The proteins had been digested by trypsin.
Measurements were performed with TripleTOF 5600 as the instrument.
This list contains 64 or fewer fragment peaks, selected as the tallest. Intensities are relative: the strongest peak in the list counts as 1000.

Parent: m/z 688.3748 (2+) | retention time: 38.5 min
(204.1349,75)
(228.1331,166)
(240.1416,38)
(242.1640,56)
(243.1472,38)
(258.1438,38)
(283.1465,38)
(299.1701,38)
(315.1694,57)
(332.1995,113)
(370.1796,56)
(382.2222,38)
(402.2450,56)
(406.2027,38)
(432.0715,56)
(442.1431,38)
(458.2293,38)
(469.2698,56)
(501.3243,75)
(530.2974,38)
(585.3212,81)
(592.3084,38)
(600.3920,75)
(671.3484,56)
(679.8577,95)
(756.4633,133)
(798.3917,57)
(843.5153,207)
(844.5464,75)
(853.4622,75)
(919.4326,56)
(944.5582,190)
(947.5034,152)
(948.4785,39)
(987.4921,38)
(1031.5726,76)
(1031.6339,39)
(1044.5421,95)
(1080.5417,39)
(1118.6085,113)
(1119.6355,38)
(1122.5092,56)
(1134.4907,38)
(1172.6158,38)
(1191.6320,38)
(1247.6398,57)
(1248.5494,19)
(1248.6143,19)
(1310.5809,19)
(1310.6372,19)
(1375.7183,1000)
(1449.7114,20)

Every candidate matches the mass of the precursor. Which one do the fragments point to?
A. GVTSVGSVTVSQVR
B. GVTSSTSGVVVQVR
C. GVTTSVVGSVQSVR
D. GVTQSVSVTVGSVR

Selected: B, GVTSSTSGVVVQVR.

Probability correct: 0.90
Peak annotations:
m/z 258.1438: b3
m/z 402.2450: y3
m/z 501.3243: y4
m/z 600.3920: y5
m/z 679.8577: parent-NH3++
m/z 756.4633: y7
m/z 843.5153: y8
m/z 944.5582: y9
m/z 1031.5726: y10
m/z 1118.6085: y11